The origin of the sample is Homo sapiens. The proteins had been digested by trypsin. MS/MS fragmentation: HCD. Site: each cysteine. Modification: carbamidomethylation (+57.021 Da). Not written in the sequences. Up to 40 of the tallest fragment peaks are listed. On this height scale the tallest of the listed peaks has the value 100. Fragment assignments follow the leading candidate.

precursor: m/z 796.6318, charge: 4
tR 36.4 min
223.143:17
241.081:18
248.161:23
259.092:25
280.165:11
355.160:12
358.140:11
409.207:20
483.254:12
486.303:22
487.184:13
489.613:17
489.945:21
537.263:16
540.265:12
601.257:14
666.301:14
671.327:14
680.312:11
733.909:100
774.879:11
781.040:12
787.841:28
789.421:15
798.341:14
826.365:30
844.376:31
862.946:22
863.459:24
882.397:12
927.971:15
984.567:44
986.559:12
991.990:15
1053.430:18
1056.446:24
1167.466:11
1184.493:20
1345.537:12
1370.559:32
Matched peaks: 486.303 -> y4, 984.567 -> y8, 733.909 -> y12(2+), 489.613 -> y12(3+), 862.946 -> y14(2+) +EE, 991.990 -> y16(2+) +EE, 844.376 -> b6, 601.257 -> b9(2+) +PME, 789.421 -> y13-H2O(2+), 826.365 -> b6-H2O, 1184.493 -> b9-NH3, 241.081 -> internal-EE-H2O, 259.092 -> internal-EE, 355.160 -> internal-PEQ, 358.140 -> internal-EPM, 483.254 -> internal-PEQK, 487.184 -> internal-EEPM, 489.945 -> y12(3+)+i
Leading candidate: [Carbamyl]-EEKREEPMEEEEEPEQKPCLKPTLR [90%]
Modifications: carbamylation on the N-terminus; Molecular formula: C132H215N37O50S2; Mass error: +3.8 ppm; Share of listed intensity explained: 55%; Protein match: RNA-binding protein 25 (RBM25, P49756); Location: 594-618; Protein's organism: Homo sapiens; Precursor neutral mass: 3182.498 Da; Residues whose order the peaks leave open: E1-E6, P7-E9, P14-K17, P18-K21, P22-R25